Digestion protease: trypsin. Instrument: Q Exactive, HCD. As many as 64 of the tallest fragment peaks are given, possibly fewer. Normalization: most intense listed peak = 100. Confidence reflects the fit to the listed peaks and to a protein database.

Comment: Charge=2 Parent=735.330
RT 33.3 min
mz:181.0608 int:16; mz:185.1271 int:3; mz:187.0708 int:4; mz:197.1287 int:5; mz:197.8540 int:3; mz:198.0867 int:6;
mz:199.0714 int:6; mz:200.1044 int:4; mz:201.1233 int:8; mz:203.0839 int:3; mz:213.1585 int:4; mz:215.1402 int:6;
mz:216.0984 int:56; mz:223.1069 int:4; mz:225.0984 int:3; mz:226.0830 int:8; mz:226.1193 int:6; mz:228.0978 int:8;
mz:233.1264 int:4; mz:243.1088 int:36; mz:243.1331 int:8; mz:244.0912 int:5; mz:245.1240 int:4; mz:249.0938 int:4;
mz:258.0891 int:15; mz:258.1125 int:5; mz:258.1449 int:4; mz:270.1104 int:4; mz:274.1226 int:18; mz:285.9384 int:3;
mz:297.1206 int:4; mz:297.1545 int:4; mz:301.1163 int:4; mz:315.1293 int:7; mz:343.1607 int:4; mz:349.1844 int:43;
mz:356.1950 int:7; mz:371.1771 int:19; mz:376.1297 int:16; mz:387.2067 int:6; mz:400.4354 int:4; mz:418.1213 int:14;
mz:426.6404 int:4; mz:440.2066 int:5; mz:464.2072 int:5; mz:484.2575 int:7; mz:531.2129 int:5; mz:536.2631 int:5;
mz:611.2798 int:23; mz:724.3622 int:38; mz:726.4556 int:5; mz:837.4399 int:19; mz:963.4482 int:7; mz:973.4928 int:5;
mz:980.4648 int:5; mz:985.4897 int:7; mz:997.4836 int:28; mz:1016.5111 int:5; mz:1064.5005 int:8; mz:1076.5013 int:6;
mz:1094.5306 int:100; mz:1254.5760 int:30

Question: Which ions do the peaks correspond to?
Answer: 349.18 -> y(3), 464.21 -> y(4), 611.28 -> y(5), 724.36 -> y(6), 837.44 -> y(7), 997.48 -> y(8), 1094.53 -> y(9), 1254.58 -> y(10), 216.10 -> b(2), 376.13 -> b(3), 245.12 -> y(2)-17, 980.46 -> y(8)-17, 198.09 -> b(2)-18, 199.07 -> b(2)-17, 258.09 -> internal C[Carbamidomethyl]P, 274.12 -> internal C[Carbamidomethyl]I, 371.18 -> internal PC[Carbamidomethyl]I, 387.21 -> internal C[Carbamidomethyl]II, 418.12 -> internal C[Carbamidomethyl]PC[Carbamidomethyl], 484.26 -> internal PC[Carbamidomethyl]II

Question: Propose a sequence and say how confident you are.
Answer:
1. SQC[Carbamidomethyl]PC[Carbamidomethyl]IIFDSSR: 99%

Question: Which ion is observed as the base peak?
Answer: m/z 1094.5306, ion y(9), the last 9 residues (PCIIFDSSR), charge 1+.

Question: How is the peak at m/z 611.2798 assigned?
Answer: That's y(5) at m/z 611.2798, in other words the last 5 residues (FDSSR), charge 1+.